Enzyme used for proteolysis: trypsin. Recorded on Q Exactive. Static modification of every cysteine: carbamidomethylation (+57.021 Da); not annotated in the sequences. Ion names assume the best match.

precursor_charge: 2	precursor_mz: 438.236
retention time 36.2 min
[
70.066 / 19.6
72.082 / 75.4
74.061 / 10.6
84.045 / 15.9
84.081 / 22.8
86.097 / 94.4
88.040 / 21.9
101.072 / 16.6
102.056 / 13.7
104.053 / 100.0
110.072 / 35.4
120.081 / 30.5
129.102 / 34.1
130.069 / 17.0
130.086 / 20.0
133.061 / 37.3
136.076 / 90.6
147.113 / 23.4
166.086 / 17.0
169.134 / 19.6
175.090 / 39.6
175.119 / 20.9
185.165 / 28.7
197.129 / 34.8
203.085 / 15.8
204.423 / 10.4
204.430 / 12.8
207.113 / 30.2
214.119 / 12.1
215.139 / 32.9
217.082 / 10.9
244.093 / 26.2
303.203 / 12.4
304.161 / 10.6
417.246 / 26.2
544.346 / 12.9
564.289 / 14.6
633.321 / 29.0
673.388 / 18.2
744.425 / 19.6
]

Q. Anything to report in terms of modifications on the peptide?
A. No modifications to list.

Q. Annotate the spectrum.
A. 147.113 is y1+; 303.203 is y3+; 544.346 is y5+; 673.388 is y6+; 744.425 is y7+; 203.085 is b2+; 129.102 is y1-H2O+; 130.086 is y1-NH3+; 175.090 is a2+; 72.082 is immonium V; 84.045 is immonium E-H2O; 84.081 is immonium K-NH3; 86.097 is immonium L/I; 101.072 is immonium Q; 102.056 is immonium E; 104.053 is immonium M

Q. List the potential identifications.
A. {"MAEIQGVK": "99%"}

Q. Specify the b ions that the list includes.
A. b2.

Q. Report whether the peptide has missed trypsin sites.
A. No, none.

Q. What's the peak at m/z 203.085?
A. m/z 203.085 is due to b2+, that is, the first 2 residues (MA), charge 1+.